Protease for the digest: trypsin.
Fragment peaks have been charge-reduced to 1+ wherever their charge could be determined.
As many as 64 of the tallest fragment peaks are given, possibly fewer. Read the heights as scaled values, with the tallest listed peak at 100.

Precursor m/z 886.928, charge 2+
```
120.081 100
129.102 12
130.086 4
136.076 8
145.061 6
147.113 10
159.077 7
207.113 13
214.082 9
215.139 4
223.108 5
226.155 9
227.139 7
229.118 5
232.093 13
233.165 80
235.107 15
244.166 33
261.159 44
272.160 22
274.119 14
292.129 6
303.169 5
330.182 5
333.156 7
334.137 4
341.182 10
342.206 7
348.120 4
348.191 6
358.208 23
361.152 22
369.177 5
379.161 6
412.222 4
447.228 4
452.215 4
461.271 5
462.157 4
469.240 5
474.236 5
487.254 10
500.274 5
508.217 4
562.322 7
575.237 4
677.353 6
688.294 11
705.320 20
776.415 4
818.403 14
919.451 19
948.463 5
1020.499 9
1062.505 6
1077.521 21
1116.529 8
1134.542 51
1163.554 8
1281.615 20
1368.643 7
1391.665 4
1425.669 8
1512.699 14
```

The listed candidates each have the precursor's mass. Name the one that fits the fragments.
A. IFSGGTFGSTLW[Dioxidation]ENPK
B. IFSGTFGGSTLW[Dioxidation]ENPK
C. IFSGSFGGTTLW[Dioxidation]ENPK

Answer: C
For the b and y ions, the match counts are 12 for A, 12 for B and 16 for C.

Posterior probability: 90%
Assignments:
120.081	imm F
129.102	y1-18
130.086	y1-17
145.061	int(SG)
147.113	y1
159.077	int(GT)
207.113	int(FS-28)
214.082	int(SGS-18)
215.139	int(TL)
226.155	y2-18
227.139	y2-17
232.093	int(SGS)
233.165	a2
235.107	int(FS)
244.166	y2
261.159	b2
274.119	int(FSG-18)
292.129	int(FSG)
330.182	b3-18
341.182	y3-17
348.120	int(W[Dioxidation]E)
348.191	b3
358.208	y3
379.161	int(FSGS)
469.240	y4-18
474.236	b5-18
487.254	y4
688.294	y5-17
705.320	y5
818.403	y6
919.451	y7
1020.499	y8
1077.521	y9
1116.529	y10-18
1134.542	y10
1281.615	y11
1368.643	y12
1425.669	y13
1512.699	y14